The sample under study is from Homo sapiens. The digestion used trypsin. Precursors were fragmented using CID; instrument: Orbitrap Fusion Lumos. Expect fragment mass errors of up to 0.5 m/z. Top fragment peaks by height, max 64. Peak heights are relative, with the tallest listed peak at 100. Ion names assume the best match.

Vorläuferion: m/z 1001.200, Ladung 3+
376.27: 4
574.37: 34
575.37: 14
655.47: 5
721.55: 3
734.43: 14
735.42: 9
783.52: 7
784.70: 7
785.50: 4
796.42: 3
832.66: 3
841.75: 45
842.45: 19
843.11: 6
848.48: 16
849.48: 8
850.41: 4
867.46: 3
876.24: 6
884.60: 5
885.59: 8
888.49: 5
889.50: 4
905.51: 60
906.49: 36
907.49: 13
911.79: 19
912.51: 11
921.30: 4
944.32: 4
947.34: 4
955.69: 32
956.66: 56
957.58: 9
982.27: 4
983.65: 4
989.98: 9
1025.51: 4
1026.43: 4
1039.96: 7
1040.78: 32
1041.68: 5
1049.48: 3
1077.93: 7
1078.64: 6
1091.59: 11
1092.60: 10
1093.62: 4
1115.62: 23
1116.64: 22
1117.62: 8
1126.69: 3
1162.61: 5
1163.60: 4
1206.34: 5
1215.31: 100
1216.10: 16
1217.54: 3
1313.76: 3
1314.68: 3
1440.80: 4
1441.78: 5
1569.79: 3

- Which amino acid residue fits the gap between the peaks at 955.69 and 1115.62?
  It works out to 159.93, which fits cysteine (C) with carbamidomethylation (residue mass 160.03).

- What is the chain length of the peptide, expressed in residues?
  24 residues long.

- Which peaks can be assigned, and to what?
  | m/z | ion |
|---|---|
| 376.27 | y1 +K(+229.16) |
| 574.37 | y3 +PT |
| 734.43 | y4 +C(+57.02) |
| 848.48 | y5 +N |
| 905.51 | y6 +G |
| 1091.59 | y8 +SV |
| 1162.61 | y9 +A |
| 655.47 | b4 |
| 783.52 | b5 +Q |
| 884.60 | b6 +T |
| 955.69 | b7 +A |
| 1115.62 | b8 +C(+57.02) |
| 1440.80 | b11 +PDL |
| 841.75 | b13 2+ +QL |
| 1313.76 | b23 2+ |
| 888.49 | y6-NH3 |
| 867.46 | b6-NH3 |
| 832.66 | b13-H2O 2+ |
| 911.79 | b15-H2O 2+ |
| 575.37 | y3 13C |
| 849.48 | y5 13C |
| 906.49 | y6 13C |
| 1092.60 | y8 13C |
| 1163.60 | y9 13C |

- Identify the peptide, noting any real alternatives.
  (+229.16)-IQALQTAC(+57.02)PDLQLSAASVGNC(+57.02)PTK(+229.16)
Confidence in the match: 99%

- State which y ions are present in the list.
  y1, y3, y4, y5, y6, y8 and y9.